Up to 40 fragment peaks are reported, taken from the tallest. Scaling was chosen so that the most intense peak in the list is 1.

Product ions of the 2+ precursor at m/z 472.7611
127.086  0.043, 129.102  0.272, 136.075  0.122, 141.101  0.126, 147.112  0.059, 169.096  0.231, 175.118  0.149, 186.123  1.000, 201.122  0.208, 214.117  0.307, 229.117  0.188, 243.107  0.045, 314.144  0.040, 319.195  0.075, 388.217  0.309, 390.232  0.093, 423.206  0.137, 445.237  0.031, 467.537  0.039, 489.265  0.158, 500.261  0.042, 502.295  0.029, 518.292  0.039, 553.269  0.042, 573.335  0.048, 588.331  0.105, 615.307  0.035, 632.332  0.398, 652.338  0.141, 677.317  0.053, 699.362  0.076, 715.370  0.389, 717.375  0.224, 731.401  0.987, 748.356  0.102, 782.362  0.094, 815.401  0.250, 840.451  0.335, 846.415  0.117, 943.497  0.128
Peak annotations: {"y_1-H2O+": 129.102, "y_1+": 147.112, "a_2+": 186.123, "y_2-NH3+": 201.122, "b_2+": 214.117, "internal NQ": 243.107, "internal NQA": 314.144, "y_3+": 319.195, "y_4+": 390.232, "y_5+": 518.292, "y_6-NH3+": 615.307, "y_6+": 632.332, "y_7+": 731.401}
Leading candidate: NVVNQATAK (99%)
Modified residues: none; Chemical formula: C39H69N13O14; Theoretical neutral mass: 943.5087 Da; Error: -1.1 ppm; Matched intensity: 49%; Bond coverage: 6 of 8; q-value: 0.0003

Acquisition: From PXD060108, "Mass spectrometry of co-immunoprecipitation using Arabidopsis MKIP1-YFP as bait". The sample under study is from Arabidopsis thaliana. The sample: strain: Col-0; extract: anti-YFP co-immunoprecipitate. Proteolysis: trypsin. The measurements were made on Q Exactive. The peak lists were processed by MaxQuant, which moves fragments of known charge to their 1+ m/z.